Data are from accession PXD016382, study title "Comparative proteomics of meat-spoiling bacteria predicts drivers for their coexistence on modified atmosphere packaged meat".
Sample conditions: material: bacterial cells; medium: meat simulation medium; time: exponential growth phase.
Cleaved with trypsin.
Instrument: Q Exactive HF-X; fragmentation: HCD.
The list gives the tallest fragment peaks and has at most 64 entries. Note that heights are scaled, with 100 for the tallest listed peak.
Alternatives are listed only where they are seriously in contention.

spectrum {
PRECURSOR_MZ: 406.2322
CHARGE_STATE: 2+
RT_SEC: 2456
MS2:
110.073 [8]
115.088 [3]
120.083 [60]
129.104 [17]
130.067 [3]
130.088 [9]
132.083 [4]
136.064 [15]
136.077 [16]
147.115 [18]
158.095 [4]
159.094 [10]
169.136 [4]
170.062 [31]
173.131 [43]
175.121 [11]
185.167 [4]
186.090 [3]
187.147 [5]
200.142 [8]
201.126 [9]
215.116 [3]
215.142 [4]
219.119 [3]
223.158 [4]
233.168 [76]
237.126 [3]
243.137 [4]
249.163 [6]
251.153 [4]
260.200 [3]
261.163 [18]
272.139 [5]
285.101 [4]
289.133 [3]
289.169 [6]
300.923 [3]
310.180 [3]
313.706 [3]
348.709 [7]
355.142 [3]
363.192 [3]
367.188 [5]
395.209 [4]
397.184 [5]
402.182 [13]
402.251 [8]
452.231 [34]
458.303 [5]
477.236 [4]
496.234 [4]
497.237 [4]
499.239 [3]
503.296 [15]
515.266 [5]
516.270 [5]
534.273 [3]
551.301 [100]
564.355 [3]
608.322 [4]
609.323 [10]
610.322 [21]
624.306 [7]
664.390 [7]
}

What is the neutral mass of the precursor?
The m/z less the proton mass (1.00728), all multiplied by 2, is 810.450 Da.

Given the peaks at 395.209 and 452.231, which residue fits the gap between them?
The observed gap, 57.022, agrees with the residue mass of glycine (G), 57.021.

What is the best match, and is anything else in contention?
FIVGYGR (98%)

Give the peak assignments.
175.121: y1, 395.209: y3, 452.231: y4, 551.301: y5, 664.390: y6, 261.163: b2, 158.095: y1-NH3, 215.116: y2-NH3, 534.273: y5-NH3, 233.168: a2, 120.083: imm(F), 136.077: imm(Y)

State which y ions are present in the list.
y1, y3, y4, y5 and y6.